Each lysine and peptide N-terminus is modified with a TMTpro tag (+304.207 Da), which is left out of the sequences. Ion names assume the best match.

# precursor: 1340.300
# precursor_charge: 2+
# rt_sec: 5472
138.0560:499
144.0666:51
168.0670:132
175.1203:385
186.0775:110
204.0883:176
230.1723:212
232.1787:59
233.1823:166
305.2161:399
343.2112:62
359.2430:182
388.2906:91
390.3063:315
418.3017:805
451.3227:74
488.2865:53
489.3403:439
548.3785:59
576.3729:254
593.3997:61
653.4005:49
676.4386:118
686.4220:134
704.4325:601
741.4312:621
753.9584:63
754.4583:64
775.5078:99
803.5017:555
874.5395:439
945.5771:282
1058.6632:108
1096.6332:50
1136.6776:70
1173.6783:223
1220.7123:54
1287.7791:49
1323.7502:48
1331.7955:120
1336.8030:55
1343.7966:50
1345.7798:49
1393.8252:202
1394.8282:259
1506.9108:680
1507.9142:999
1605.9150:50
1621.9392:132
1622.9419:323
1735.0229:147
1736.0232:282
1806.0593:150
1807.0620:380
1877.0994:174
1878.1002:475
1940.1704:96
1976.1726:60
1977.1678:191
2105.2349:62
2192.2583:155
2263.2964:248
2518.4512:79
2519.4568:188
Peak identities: 175.1203 (y1) | 305.2161 (cleaved tag) | 359.2430 (y3) | 390.3063 (a1) | 418.3017 (b1) | 488.2865 (y4) | 489.3403 (b2) | 548.3785 (a3) | 576.3729 (b3) | 653.4005 (GYK internal) | 676.4386 (a4) | 686.4220 (b4-H2O) | 704.4325 (b4) | 741.4312 (y7) | 753.9584 (y11²⁺) | 754.4583 (y11²⁺ isotope) | 775.5078 (a5) | 803.5017 (b5) | 874.5395 (b6) | 945.5771 (b7) | 1058.6632 (b8) | 1331.7955 (parent-NH3²⁺) | 1336.8030 (y9) | 1343.7966 (b11) | 1393.8252 (y10) | 1394.8282 (y10 isotope) | 1506.9108 (y11) | 1507.9142 (y11 isotope) | 1621.9392 (y12) | 1735.0229 (y13) | 1736.0232 (y13 isotope) | 1806.0593 (y14) | 1877.0994 (y15) | 1976.1726 (y16)
Call: IASQVAALDLGYKPGVEAIR
Probability: 0.99
Could also be: none close
Formula: C109[13C]14H205N27[15N]4O34
Calculated mass: 2678.5616 Da
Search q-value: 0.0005
Protein match: NADH-ubiquinone oxidoreductase 75 kDa subunit, mitochondrial (Ndufs1, Q91VD9)
Observed mass: 2678.585 Da
Order not fixed by the main ion series: Y12-K13, P14-V16, A18-I19

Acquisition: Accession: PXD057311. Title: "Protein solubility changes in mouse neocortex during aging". The sample is from Mus musculus. The sample: run type: fraction series; material: neocortex; fraction: basic pH fraction 20. Proteins were subjected to digestion with trypsin. Acquired on Orbitrap Exploris 480 with HCD.